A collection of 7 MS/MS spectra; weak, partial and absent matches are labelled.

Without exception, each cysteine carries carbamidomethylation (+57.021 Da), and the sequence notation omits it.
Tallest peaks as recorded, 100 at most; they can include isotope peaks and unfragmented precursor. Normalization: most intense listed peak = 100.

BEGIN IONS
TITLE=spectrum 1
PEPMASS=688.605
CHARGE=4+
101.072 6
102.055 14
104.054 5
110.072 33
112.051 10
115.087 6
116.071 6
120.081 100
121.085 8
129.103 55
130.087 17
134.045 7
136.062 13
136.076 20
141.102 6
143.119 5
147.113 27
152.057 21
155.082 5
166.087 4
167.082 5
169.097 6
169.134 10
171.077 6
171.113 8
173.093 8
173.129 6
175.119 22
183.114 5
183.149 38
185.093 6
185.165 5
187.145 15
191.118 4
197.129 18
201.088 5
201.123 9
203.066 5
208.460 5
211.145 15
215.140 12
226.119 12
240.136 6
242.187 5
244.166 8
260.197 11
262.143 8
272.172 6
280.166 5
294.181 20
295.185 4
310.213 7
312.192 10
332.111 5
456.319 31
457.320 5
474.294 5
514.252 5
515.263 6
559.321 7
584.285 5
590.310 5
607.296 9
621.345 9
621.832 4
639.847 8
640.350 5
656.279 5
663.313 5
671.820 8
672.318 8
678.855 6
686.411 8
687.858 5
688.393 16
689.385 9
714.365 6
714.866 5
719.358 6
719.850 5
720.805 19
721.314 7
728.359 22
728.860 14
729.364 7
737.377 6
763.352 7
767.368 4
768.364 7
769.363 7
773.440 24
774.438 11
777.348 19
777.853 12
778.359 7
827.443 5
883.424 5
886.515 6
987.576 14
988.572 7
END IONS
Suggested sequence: unassigned

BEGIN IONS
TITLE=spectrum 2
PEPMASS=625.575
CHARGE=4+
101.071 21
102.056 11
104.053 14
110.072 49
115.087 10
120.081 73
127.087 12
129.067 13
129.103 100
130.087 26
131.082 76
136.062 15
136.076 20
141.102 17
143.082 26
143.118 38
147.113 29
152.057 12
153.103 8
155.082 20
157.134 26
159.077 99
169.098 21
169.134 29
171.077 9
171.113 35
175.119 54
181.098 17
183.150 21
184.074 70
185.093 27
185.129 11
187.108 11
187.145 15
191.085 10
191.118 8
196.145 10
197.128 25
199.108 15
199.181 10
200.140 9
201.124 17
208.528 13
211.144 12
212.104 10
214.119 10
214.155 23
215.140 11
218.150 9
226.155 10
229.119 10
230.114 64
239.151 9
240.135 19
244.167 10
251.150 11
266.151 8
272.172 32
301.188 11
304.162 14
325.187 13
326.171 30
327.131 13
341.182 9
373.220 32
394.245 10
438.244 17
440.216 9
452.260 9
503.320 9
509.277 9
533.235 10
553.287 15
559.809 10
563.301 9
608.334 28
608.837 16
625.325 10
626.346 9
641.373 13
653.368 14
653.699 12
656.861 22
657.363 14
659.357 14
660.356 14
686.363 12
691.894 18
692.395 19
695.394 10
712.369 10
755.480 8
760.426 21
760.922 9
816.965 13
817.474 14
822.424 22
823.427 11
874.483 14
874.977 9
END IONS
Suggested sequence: unassigned

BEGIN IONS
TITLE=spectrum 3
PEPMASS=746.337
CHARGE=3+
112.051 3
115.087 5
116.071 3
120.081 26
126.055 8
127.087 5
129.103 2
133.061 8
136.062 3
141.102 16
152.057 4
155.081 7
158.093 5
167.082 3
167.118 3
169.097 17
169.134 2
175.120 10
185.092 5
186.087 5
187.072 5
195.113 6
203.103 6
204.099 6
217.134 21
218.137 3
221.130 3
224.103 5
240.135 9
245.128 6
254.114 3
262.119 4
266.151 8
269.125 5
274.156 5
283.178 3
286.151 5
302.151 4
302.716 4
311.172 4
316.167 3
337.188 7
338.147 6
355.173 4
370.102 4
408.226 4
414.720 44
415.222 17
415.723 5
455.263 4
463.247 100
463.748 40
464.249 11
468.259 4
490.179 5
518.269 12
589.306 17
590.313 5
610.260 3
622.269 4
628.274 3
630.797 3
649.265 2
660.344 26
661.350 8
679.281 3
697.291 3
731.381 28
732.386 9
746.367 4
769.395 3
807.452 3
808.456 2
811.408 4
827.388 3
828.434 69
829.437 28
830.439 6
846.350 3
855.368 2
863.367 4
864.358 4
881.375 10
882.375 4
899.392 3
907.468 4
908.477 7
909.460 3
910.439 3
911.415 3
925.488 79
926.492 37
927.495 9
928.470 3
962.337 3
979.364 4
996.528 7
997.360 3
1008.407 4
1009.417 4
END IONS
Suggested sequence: TTS(+79.97)PGNSGGTGPFAPPAAASQQR
Confidence in the match: moderate
Close rivals: TT(+79.97)SPGNSGGTGPFAPPAAASQQR (very low); T(+79.97)TSPGNSGGTGPFAPPAAASQQR (very low); TTSPGNS(+79.97)GGTGPFAPPAAASQQR (very low)
Peak assignments, taking the likeliest candidate: immonium F = 120.081; internal PG-CO = 127.087; internal AP-CO = 141.102; internal PG = 155.081; y1-NH3 = 158.093; internal PP-CO = 167.118; internal AP = 169.097; y1 = 175.120; b2-H2O = 185.092; internal PP = 195.113; b2 = 203.103; internal PF-CO = 217.134; internal PF-CO M+1 = 218.137; internal PAA = 240.135; internal PF = 245.128; internal APP = 266.151; internal PGN = 269.125; y2-NH3 = 286.151; internal GPF = 302.151; internal PAAA = 311.172; internal PFA = 316.167; internal APPA = 337.188; b3 = 370.102; internal PPAAA = 408.226; y8++ = 414.720; y8++ M+1 = 415.222; y8++ M+2 = 415.723; y9++ = 463.247; y9++ M+1 = 463.748; y9++ M+2 = 464.249; y4 = 518.269; y5 = 589.306; y5 M+1 = 590.313; y6 = 660.344; y6 M+1 = 661.350; y7 = 731.381; y7 M+1 = 732.386; y8-NH3 = 811.408; y8 = 828.434; y8 M+1 = 829.437; y8 M+2 = 830.439; b11-H3PO4 = 899.392; y9-H2O = 907.468; y9 = 925.488; y9 M+1 = 926.492; y9 M+2 = 927.495; y10 = 996.528; b11 = 997.360

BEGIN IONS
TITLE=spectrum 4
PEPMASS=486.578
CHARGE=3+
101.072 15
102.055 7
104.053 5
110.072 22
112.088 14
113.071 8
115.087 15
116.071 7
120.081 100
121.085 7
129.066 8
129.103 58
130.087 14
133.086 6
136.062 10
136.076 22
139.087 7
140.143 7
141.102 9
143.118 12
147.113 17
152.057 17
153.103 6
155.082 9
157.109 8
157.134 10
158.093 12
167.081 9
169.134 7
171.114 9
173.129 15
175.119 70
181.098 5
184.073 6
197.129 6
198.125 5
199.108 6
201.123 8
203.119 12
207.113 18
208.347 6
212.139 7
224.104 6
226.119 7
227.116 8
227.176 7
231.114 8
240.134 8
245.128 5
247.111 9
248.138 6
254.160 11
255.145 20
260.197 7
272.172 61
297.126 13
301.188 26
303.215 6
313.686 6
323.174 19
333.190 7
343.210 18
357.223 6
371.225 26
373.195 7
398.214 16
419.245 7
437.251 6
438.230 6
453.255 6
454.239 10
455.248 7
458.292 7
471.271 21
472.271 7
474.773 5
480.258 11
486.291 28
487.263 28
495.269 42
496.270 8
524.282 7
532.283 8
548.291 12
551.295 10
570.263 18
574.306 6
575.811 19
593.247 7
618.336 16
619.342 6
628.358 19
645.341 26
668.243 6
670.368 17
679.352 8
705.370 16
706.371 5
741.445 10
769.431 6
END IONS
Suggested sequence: KSSAVS(+79.97)ISFQAPR
Confidence in the match: high
Close rivals: KSS(+79.97)AVSISFQAPR (very low)
Peak assignments, taking the likeliest candidate: immonium Q = 101.072; immonium R-NH3 = 112.088; immonium F = 120.081; immonium F M+1 = 121.085; y1-H2O = 157.109; y1-NH3 = 158.093; y1 = 175.119; b2-H2O = 198.125; b2-NH3 = 199.108; y2-H2O = 254.160; y2-NH3 = 255.145; y2 = 272.172; y3 = 343.210; y4-H2O = 453.255; y4-NH3 = 454.239; y4 = 471.271; y4 M+1 = 472.271; y5 = 618.336; y5 M+1 = 619.342; y6 = 705.370; y6 M+1 = 706.371

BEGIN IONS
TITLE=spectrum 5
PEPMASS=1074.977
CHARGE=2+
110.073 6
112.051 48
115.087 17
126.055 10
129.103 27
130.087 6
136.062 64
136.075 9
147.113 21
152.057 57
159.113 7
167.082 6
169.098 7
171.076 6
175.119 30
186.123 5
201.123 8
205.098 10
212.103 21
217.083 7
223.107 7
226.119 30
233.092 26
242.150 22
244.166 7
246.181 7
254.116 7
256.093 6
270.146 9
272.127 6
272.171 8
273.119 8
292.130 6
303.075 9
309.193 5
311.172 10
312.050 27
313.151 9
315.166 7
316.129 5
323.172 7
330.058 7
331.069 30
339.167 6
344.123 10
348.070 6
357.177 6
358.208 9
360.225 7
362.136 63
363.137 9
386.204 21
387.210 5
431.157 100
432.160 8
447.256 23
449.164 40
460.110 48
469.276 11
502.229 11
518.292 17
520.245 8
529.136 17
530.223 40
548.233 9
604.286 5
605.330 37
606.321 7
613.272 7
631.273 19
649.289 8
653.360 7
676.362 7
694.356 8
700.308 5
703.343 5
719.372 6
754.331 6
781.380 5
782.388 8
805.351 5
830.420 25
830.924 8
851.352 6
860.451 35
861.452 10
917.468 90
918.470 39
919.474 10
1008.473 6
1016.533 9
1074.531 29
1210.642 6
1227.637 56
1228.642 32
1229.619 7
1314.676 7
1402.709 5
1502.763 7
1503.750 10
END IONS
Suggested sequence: no reliable match

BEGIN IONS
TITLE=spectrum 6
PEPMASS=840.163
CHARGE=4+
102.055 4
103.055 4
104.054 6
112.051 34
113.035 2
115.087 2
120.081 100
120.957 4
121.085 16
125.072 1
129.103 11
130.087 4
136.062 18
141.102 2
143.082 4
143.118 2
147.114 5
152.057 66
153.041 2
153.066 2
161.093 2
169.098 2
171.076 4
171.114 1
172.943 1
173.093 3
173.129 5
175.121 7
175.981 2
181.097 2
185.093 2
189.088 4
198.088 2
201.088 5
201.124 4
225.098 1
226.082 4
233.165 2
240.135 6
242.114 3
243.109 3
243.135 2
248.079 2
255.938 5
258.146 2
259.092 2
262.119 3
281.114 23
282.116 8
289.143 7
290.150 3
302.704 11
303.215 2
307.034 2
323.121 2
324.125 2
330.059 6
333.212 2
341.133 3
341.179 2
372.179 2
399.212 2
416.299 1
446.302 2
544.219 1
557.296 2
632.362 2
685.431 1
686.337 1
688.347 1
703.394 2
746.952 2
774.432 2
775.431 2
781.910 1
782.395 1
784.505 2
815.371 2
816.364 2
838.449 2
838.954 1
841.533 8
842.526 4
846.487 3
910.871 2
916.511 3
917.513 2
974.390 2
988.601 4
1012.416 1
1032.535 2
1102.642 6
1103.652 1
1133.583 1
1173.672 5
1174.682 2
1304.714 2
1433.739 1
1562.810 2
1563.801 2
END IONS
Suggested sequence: none found

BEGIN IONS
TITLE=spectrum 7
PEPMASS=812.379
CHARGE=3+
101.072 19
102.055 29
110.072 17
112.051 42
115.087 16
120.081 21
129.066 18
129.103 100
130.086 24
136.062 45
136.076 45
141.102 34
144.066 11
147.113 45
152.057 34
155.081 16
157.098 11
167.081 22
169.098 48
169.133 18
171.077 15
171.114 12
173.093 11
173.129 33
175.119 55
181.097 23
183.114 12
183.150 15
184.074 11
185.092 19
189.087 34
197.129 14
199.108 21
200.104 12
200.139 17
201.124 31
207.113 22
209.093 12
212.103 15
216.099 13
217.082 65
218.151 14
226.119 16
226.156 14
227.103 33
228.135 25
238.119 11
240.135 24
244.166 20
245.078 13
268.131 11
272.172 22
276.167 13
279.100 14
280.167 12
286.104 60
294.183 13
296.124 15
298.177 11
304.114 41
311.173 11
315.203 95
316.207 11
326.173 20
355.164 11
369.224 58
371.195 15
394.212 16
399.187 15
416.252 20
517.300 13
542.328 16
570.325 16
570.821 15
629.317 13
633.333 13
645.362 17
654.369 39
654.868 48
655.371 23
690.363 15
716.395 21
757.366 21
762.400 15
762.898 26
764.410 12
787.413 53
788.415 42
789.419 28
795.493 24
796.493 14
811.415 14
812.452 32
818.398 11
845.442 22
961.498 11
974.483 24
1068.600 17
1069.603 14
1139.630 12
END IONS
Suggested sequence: TDSLPT(+79.97)PKDEPSLEEAQTTPAK
Confidence in the match: moderate
Close rivals: TDSLPTPKDEPS(+79.97)LEEAQTTPAK (very low)
Peak assignments, taking the likeliest candidate: immonium Q = 101.072; immonium E = 102.055; y1-H2O = 129.103; y1-NH3 = 130.086; y1 = 147.113; a2 = 189.087; y2-H2O = 200.139; y2-NH3 = 201.124; b2 = 217.082; y2 = 218.151; b3-H2O = 286.104; y3-NH3 = 298.177; b3 = 304.114; y3 = 315.203; y3 M+1 = 316.207; internal TTPA = 371.195; b4-H2O = 399.187; y4 = 416.252; y5 = 517.300; y6 = 645.362; y7 = 716.395; y8 = 845.442; y9 = 974.483

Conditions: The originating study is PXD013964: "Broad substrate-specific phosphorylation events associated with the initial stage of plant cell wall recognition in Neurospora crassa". Sample source (organism): Neurospora crassa. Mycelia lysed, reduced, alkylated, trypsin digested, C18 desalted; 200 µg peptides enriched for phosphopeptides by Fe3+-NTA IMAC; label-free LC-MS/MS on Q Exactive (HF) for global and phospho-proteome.